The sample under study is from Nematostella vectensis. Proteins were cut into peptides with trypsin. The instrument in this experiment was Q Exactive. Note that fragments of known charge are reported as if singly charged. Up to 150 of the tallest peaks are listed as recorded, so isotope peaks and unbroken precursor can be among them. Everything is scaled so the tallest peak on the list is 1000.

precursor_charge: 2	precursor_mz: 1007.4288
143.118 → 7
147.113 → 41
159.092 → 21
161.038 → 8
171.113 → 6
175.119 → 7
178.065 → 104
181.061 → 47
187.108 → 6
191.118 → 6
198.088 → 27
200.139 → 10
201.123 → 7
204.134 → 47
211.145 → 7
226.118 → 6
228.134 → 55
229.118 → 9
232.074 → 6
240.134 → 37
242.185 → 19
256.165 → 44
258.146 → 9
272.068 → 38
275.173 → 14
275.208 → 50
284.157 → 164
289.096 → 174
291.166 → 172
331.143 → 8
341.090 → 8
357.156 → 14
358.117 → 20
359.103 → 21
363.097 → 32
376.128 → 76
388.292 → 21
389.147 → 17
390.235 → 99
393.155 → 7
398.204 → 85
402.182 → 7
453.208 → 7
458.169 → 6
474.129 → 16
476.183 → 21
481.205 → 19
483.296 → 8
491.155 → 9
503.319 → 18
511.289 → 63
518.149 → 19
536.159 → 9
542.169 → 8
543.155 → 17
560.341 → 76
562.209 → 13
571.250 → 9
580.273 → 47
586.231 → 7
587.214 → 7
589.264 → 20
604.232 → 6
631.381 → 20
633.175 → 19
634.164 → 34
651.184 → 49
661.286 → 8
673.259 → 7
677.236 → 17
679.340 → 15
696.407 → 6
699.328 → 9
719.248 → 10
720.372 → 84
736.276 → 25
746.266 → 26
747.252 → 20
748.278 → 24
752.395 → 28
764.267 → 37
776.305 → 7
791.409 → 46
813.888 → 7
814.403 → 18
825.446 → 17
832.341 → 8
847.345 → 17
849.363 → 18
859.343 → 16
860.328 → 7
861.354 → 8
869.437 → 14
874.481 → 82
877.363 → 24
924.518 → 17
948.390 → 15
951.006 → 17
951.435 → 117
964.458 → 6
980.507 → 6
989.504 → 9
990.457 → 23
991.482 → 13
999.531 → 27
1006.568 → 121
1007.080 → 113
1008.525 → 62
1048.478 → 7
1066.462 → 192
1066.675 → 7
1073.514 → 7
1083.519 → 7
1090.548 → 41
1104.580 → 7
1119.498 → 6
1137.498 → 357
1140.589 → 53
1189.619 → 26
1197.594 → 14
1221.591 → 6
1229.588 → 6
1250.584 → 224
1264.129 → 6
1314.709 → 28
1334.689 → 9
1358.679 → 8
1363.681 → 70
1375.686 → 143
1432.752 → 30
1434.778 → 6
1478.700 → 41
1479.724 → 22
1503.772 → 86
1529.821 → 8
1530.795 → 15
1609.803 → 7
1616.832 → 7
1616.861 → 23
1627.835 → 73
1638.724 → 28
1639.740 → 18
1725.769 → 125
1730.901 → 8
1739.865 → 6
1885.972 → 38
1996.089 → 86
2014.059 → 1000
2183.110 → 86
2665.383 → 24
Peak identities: 143.118: int. GL-CO, 147.113: y1, 171.113: int. GL, 187.108: y2-NH3, 201.123: int. DL-CO, 204.134: y2, 229.118: int. DL, 232.074: int. C[Carbamidomethyl]A, 272.068: b2-NH3, 289.096: b2, 291.166: y3, 331.143: int. C[Carbamidomethyl]GL, 358.117: b3-H2O, 359.103: b3-NH3, 363.097: int. SC[Carbamidomethyl]D, 376.128: b3, 389.147: int. C[Carbamidomethyl]DL, 390.235: y4, 402.182: int. AC[Carbamidomethyl]GL, 476.183: int. SC[Carbamidomethyl]DL, 491.155: int. QSC[Carbamidomethyl]D, 503.319: y5, 518.149: b4-H2O, 536.159: b4, 560.341: y6, 633.175: b5-H2O, 634.164: b5-NH3, 651.184: b5, 720.372: y7, 736.276: a6, 746.266: b6-H2O, 747.252: b6-NH3, 764.267: b6, 791.409: y8, 849.363: a7, 859.343: b7-H2O, 860.328: b7-NH3, 877.363: b7, 948.390: b8, 951.435: y9, 1066.462: y10, 1119.498: y11-H2O, 1137.498: y11, 1250.584: y12, 1363.681: y13, 1478.700: y14, 1638.724: y15, 1639.740: y15+i, 1725.769: y16
Interpretation: C[Carbamidomethyl]QSC[Carbamidomethyl]DLLADC[Carbamidomethyl]AC[Carbamidomethyl]GLVSGK
Certainty: 99%
Explained intensity: 41%; Bond coverage: 16 of 17; Species: Nematostella vectensis